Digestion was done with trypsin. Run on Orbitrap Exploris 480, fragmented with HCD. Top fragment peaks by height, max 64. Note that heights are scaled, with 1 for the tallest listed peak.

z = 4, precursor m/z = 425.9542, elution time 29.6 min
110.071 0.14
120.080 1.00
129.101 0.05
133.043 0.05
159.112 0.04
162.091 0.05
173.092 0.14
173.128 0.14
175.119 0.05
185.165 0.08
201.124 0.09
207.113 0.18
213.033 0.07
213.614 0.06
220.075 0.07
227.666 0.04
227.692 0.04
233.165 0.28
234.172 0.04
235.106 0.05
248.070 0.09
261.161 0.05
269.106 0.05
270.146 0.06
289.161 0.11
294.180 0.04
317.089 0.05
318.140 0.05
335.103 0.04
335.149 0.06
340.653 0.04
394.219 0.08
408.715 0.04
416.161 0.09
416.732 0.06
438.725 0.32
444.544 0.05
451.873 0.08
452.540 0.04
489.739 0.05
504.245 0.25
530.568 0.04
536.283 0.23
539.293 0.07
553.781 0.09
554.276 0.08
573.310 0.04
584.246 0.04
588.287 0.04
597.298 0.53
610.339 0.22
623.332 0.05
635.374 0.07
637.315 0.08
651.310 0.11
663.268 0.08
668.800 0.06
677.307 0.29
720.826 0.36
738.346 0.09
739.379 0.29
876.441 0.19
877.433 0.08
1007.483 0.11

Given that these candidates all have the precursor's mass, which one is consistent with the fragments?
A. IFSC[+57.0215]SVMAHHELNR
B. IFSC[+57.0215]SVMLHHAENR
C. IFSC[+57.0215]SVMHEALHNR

Best fit: C
In terms of matched b and y ions, the counts are 12 for A, 12 for B and 15 for C.

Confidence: very strong, 99%
Annotation: y1 175.12, y2 289.16, y3++ 213.61, y5 610.34, y6 739.38, y7 876.44, y7++ 438.73, y8 1007.48, y8++ 504.25, y9++ 553.78, y10++ 597.30, y11++ 677.31, y11+++ 451.87, y12++ 720.83, b2 261.16, y10-H2O++ 588.29, y11-NH3++ 668.80, a2 233.17, internal FS-CO 207.11, internal SC[+57.0215]-CO 220.08, internal FS 235.11, internal SC[+57.0215] 248.07, internal MH 269.11, internal SC[+57.0215]S-H2O 317.09, internal SC[+57.0215]S 335.10, immonium H 110.07, immonium F 120.08, immonium C(cam) 133.04